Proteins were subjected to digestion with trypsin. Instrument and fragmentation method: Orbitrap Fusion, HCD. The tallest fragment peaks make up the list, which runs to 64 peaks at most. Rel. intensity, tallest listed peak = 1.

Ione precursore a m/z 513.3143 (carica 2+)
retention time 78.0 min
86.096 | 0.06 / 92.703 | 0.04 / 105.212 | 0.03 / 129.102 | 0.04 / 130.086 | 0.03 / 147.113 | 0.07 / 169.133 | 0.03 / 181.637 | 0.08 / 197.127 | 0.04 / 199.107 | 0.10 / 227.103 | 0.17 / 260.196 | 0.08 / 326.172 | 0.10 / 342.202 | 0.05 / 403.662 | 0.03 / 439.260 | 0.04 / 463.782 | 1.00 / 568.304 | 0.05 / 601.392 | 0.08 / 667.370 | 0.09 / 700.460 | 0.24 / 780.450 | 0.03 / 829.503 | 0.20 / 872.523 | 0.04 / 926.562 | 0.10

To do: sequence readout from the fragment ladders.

With m/z 513.3143 and charge 2+, the precursor has a neutral mass of 1024.614 Da.

Take water plus a proton (19.018) as the start and read the y series from the C-terminus:
y1 147.113: +128.095 = K
y2 260.196: +113.083 = L/I
y ion 601.392: +341.196 = a gap of unknown composition
y ion 700.460: +99.068 = V
y ion 829.503: +129.043 = E
y ion 926.562: +97.059 = P
Difference between MH+ and the last y ion: 99.06 = V

b ladder as read from the N-terminus, with a proton (1.007) as the base:
b2 197.127: +196.120 = perhaps P + V (order unknown)
b3 326.172: +129.045 = E
b ion 667.370: +341.198 = a gap of unknown composition
Last b ion to whole peptide (MH+, less water): 340.24 = a gap of unknown composition

Given the precursor mass, the b ion at 667.370 and the y ion at 601.392 break bonds that are 242.13 apart: perhaps E + L/I, or K + N (order unknown)
Given the precursor mass, the b ion at 667.370 and the y ion at 260.196 break bonds that are 99.06 apart: V

Together the steps give VPEV<gap 242.13>VLK, with each open stretch written as its mass. Each L may be isoleucine.

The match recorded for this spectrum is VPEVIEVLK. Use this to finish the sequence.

Gap 242.13 -> IE (242.127)
The whole peptide comes to 1024.617 Da, against 1024.614 measured.

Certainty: 99%
Matched peaks: 147.113 y(1), 260.196 y(2), 601.392 y(5), 700.460 y(6), 829.503 y(7), 926.562 y(8), 463.782 y(8)++, 197.127 b(2), 326.172 b(3), 667.370 b(6), 129.102 y(1)-H2O, 130.086 y(1)-NH3, 169.133 a(2), 199.107 int. PE-CO, 227.103 int. PE, 342.202 int. EVI, 86.096 imm(L/I)